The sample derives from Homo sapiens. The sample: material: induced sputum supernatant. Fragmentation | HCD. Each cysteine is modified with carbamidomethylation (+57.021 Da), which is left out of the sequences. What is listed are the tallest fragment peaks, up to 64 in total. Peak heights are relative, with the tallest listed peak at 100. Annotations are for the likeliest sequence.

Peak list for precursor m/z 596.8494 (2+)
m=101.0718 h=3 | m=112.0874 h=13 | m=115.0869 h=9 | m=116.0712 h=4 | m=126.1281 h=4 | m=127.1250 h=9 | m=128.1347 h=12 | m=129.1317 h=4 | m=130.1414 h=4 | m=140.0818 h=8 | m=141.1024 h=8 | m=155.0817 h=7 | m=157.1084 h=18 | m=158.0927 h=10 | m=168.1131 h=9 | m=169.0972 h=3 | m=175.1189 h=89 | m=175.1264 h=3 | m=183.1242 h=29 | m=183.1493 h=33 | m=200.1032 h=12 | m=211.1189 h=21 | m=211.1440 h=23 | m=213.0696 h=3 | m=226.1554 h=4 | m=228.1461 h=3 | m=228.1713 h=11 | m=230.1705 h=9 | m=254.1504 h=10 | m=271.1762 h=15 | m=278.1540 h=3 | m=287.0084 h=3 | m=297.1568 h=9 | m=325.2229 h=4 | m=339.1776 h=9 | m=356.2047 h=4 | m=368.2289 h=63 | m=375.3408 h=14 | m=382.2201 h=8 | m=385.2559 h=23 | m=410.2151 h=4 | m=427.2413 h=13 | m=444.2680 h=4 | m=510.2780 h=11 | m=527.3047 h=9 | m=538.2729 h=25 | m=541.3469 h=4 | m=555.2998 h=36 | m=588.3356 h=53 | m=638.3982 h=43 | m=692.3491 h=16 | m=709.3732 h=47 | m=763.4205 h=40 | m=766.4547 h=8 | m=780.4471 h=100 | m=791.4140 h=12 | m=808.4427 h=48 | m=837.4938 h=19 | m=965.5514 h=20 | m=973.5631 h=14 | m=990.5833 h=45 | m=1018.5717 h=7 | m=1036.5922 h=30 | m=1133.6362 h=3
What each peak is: 175.1189 y1+ +R | 385.2559 y3+ +PL | 541.3469 y5+ +GV | 271.1762 y5++ | 638.3982 y6+ +P | 766.4547 y7+ +Q | 837.4938 y8+ +A | 965.5514 y9+ +Q | 1036.5922 y10+ +A | 228.1461 b2+ +RA | 356.2047 b3+ +Q | 427.2413 b4+ +A | 555.2998 b5+ +Q | 278.1540 b5++ | 709.3732 b7+ +PG | 808.4427 b8+ +V | 1018.5717 b10+ +PL | 157.1084 y1-H2O+ | 158.0927 y1-NH3+ | 368.2289 y3-NH3+ | 211.1189 b2-NH3+ | 339.1776 b3-NH3+ | 410.2151 b4-NH3+ | 538.2729 b5-NH3+ | 692.3491 b7-NH3+ | 791.4140 b8-NH3+ | 527.3047 a5+ | 780.4471 a8+ | 990.5833 a10+ | 588.3356 precursor-NH3++ | 155.0817 PG internal | 183.1493 PL-CO internal | 200.1032 AQ internal | 211.1440 PL internal | 254.1504 PGV internal | 297.1568 AQP internal | 101.0718 immonium Q | 112.0874 immonium R-NH3
ID: RAQAQPGVPLR (0.99)
Elemental formula: C51H89N19O14
Mass error: +0.5 ppm
From protein: Mucin-5B (MUC5B, Q9HC84)